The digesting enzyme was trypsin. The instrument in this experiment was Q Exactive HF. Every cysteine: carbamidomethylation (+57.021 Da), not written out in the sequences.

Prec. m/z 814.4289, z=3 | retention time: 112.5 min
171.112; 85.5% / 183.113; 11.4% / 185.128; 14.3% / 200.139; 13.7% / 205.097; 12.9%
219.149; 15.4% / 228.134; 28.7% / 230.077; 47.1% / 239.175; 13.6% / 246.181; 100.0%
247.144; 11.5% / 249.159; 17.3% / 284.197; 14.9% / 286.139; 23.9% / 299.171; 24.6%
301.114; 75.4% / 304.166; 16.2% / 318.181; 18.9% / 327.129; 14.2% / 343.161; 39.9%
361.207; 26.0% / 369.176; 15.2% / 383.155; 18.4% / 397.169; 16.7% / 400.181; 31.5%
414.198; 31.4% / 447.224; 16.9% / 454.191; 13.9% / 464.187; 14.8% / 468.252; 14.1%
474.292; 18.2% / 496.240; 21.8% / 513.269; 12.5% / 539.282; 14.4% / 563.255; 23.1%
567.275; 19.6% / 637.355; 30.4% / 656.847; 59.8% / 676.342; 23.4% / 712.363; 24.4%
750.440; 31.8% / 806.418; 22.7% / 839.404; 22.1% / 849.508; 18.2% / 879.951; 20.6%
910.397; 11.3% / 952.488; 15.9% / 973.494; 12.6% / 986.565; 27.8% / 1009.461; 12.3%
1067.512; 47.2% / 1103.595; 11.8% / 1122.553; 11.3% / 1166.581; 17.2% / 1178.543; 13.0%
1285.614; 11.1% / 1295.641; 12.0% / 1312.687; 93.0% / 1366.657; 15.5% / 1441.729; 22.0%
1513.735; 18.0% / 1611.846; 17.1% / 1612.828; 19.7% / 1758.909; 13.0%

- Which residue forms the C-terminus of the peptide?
  The residue is lysine (K).

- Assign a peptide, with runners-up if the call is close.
  VALNDAVFGIEPNDHVLYLDVK, 99%

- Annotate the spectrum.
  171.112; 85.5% b2 / 183.113; 11.4% ? / 185.128; 14.3% int(AL) / 200.139; 13.7% int(LN-CO) / 205.097; 12.9% int(FG)
219.149; 15.4% int(VF-CO) / 228.134; 28.7% int(LN) / 230.077; 47.1% int(ND) / 239.175; 13.6% ? / 246.181; 100.0% y2
247.144; 11.5% int(VF) / 249.159; 17.3% ? / 284.197; 14.9% b3 / 286.139; 23.9% int(DAV) / 299.171; 24.6% int(ALN)
301.114; 75.4% int(NDA) / 304.166; 16.2% int(VFG) / 318.181; 18.9% int(AVF) / 327.129; 14.2% int(PND) / 343.161; 39.9% int(LND)
361.207; 26.0% y3 / 369.176; 15.2% ? / 383.155; 18.4% ? / 397.169; 16.7% ? / 400.181; 31.5% int(NDAV)
414.198; 31.4% int(ALND) / 447.224; 16.9% int(FGIE) / 454.191; 13.9% ? / 464.187; 14.8% int(PNDH) / 468.252; 14.1% ?
474.292; 18.2% y4 / 496.240; 21.8% b5-NH3 / 513.269; 12.5% b5 / 539.282; 14.4% ? / 563.255; 23.1% int(PNDHV)
567.275; 19.6% b6-NH3 / 637.355; 30.4% y5 / 656.847; 59.8% y11++ / 676.342; 23.4% int(PNDHVL) / 712.363; 24.4% y12-H2O++
750.440; 31.8% y6 / 806.418; 22.7% y14++ / 839.404; 22.1% ? / 849.508; 18.2% y7 / 879.951; 20.6% y15++
910.397; 11.3% ? / 952.488; 15.9% ? / 973.494; 12.6% ? / 986.565; 27.8% y8 / 1009.461; 12.3% ?
1067.512; 47.2% ? / 1103.595; 11.8% ? / 1122.553; 11.3% ? / 1166.581; 17.2% ? / 1178.543; 13.0% ?
1285.614; 11.1% ? / 1295.641; 12.0% ? / 1312.687; 93.0% y11 / 1366.657; 15.5% ? / 1441.729; 22.0% y12
1513.735; 18.0% ? / 1611.846; 17.1% y14 / 1612.828; 19.7% ? / 1758.909; 13.0% y15